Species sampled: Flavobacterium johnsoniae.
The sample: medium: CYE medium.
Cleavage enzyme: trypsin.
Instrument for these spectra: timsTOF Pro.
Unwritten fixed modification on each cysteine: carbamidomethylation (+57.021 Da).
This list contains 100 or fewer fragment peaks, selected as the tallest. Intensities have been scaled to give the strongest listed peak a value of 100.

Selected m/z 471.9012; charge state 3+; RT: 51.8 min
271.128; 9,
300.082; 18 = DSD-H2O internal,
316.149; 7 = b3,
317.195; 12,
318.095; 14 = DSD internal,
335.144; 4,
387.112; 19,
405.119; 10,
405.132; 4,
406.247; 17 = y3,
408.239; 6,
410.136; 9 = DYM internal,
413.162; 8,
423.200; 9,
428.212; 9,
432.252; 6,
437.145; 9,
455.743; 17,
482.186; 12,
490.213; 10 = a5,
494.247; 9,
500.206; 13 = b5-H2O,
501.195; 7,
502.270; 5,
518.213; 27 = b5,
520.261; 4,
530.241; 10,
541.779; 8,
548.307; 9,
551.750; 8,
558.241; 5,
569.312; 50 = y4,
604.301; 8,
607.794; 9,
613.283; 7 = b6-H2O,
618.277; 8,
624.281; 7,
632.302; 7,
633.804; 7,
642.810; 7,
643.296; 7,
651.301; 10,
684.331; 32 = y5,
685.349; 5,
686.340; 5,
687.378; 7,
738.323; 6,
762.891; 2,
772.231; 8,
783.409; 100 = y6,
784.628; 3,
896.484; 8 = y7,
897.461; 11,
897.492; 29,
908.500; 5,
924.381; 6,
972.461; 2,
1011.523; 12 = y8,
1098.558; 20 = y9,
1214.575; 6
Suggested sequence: ISDSDIVDYMKK
Match probability: 0.99
Chemical formula: C61H100N14O22S
Monoisotopic mass: 1412.6857 Da
Matched intensity: 48%
Cleavages seen: 7 of 11
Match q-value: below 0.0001